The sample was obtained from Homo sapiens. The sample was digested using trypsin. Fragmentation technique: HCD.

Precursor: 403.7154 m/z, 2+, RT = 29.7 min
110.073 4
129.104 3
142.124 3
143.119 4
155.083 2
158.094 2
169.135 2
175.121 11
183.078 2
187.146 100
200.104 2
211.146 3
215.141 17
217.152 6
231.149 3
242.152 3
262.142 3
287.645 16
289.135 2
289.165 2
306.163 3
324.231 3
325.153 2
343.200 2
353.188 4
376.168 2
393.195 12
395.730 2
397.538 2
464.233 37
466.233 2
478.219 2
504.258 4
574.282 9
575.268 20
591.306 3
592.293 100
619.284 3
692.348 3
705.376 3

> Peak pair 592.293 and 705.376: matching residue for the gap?
Between the peaks lies a gap of 113.083, matching leucine or isoleucine (L/I), for which the residue mass is 113.084.

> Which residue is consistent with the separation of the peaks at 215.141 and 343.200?
The distance between the peaks is 128.059, which fits the residue mass of glutamine (Q), 128.059.

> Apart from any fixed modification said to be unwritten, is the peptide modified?
Modifications to report: none.

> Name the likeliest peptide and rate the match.
TLQASMR
Match confidence: very high
Other contenders: none found

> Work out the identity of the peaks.
  158.094 y1-NH3
  175.121 y1
  187.146 a2
  200.104 internal QA
  215.141 b2
  242.152 internal LQ
  287.645 y5-H2O²⁺
  289.135 y2-NH3
  306.163 y2
  343.200 b3
  376.168 y3-NH3
  393.195 y3
  464.233 y4
  574.282 y5-H2O
  575.268 y5-NH3
  592.293 y5
  705.376 y6

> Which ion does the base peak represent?
The peak at m/z 592.293 is the ion y5, which here means the last 5 residues (QASMR), charge 1+.

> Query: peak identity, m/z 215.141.
The annotation at m/z 215.141 is b2, which stands for the first 2 residues (TL), charge 1+.